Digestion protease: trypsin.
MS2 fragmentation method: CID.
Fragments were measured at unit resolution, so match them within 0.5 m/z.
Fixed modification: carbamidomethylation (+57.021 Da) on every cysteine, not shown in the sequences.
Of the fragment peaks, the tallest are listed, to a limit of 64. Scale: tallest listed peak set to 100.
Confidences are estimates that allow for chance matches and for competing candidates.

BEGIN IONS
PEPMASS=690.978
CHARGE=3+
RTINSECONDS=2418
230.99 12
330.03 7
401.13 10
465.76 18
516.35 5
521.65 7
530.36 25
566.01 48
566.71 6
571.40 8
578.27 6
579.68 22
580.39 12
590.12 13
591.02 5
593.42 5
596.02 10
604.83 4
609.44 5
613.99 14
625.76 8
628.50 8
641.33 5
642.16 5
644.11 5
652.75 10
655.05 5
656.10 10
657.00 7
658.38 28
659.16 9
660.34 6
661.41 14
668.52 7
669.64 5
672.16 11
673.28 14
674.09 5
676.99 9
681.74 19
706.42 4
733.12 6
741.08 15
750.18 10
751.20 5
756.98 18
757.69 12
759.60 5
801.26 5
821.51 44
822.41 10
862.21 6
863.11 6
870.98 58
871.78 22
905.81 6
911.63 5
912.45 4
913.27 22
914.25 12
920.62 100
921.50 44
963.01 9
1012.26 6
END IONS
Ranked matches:
1. RFVFHNEQ(deam)VYCPDCAK (85%)
PTMs: deamidation on Q8
Formula: C91H131N25O27S2
Explained intensity: 19%
Bonds covered: 6 of 15
Observed mass: 2069.912 Da
Marked peaks: 530.36 b8++, 579.68 b9++, 913.27 y7, 465.76 b7++, 661.41 b10++, 590.12 y5 or y14+++, 914.25 y7 isotope, 401.13 b6++, 750.18 y6, 963.01 b15++, 751.20 y6 isotope